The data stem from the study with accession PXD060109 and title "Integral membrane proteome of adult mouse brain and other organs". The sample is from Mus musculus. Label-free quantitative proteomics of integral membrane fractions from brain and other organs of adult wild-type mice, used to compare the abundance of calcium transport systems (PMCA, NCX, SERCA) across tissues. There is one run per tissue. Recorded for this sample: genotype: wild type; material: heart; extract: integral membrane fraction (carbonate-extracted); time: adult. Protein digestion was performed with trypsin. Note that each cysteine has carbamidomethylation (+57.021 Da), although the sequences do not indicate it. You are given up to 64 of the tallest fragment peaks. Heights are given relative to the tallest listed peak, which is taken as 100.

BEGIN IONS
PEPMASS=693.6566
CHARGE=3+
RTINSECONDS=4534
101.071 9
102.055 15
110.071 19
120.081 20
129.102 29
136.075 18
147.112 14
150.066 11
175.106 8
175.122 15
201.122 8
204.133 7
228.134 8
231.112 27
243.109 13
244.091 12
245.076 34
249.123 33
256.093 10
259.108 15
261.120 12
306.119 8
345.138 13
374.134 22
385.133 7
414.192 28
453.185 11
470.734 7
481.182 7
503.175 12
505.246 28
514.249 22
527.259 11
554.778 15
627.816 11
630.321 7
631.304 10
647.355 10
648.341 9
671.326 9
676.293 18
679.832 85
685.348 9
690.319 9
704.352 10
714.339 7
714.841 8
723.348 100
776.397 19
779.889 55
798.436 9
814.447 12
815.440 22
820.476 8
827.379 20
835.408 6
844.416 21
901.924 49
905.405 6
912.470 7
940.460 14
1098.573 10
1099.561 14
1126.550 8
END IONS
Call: EFDELSPSAQRDACLNAR, probability 0.99
Formula: C85H135N27O32S
Calculated mass: 2077.9487 Da
Bond coverage: 8 of 17
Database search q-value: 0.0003
Species: Mus musculus
Observed mass: 2077.948 Da
Fragment matches: y13++ = 723.348, y12++ = 679.832, y14++ = 779.889, y16++ = 901.924, internal DE = 245.076, a2 = 249.123, b3-H2O = 374.134, y15++ = 844.416, immonium F = 120.081, b2-H2O = 259.108, a1 = 102.055, y1 = 175.122, b4-H2O = 503.175, y6 = 704.352, y11++ = 631.304, immonium Q = 101.071, y12-NH3++ = 671.326, internal LS = 201.122, internal LN = 228.134, y13-NH3++ = 714.841, y13-H2O++ = 714.339, y15-H2O++ = 835.408